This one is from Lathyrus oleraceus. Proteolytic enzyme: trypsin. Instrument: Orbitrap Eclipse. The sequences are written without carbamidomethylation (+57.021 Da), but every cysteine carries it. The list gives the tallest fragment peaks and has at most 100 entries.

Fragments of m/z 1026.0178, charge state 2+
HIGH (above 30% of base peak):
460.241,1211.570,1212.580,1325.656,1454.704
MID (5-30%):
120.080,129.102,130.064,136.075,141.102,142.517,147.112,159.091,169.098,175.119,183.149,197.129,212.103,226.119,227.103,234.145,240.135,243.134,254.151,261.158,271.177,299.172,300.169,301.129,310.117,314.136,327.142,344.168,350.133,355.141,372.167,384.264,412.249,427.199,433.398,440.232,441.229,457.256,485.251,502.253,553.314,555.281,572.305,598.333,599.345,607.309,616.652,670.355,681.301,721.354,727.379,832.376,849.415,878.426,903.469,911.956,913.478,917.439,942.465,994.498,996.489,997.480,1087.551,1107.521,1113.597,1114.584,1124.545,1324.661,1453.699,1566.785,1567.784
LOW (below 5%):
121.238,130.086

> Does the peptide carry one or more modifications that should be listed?
Negative.

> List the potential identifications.
1. WGGALLELSQFQNFPESK (near certain)

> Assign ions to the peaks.
- imm(F), 120.080
- y1-H2O+, 129.102
- y1-NH3+, 130.086
- y1+, 147.112
- imm(W), 159.091
- internal-PE, 227.103
- y2+, 234.145
- internal-LE, 243.134
- internal-GGAL, 299.172
- b3+, 301.129
- internal-PES, 314.136
- b4+, 372.167
- a5+, 457.256
- y4+, 460.241
- b5+, 485.251
- b6+, 598.333
- y5+, 607.309
- y6+, 721.354
- b7+, 727.379
- y7+, 849.415
- y8+, 996.489
- y9-NH3+, 1107.521
- y9+, 1124.545
- y10+, 1211.570
- y10+ 13C, 1212.580
- y11+, 1324.661
- y12+, 1453.699
- y13+, 1566.785

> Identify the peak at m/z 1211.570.
The signal at m/z 1211.570 corresponds to y10+, namely the last 10 residues (SQFQNFPESK), charge 1+.

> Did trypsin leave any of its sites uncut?
There are none.

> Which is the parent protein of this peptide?
Mitochondrial import receptor subunit tom20 (KIW84_012257, A0A9D5GWG0, Pisum sativum), residues 38 to 55; it is shared, with other genes numbering 1.